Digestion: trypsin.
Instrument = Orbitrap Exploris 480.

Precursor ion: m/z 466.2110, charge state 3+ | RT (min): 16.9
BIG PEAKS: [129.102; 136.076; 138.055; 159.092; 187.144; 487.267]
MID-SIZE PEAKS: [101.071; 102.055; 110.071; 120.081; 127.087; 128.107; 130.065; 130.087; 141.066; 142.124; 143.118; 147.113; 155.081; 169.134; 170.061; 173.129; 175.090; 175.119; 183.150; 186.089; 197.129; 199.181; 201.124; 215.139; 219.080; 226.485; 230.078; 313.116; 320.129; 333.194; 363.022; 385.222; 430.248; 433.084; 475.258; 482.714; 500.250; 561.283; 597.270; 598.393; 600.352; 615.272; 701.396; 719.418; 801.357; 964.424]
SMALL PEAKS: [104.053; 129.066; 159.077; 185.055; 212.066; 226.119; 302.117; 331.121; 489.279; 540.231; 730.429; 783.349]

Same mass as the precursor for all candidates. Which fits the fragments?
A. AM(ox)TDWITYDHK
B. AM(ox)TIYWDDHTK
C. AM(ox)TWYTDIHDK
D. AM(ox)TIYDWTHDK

The answer is B. Ion types: b and y; matched: 3 for A, 9 for B, 3 for C and 7 for D.

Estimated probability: 0.99
Annotation: y1 at 147.113 | y3 at 385.222 | y4 at 500.250 | y5 at 615.272 | y6 at 801.357 | y7 at 964.424 | y7++ at 482.714 | b2 at 219.080 | b3 at 320.129 | y1-H2O at 129.102 | y1-NH3 at 130.087 | y5-H2O at 597.270 | y6-H2O at 783.349 | b2-CH4SO at 155.081 | b3-H2O at 302.117 | immonium M at 104.053 | immonium H at 110.071 | immonium Y at 136.076 | immonium W at 159.092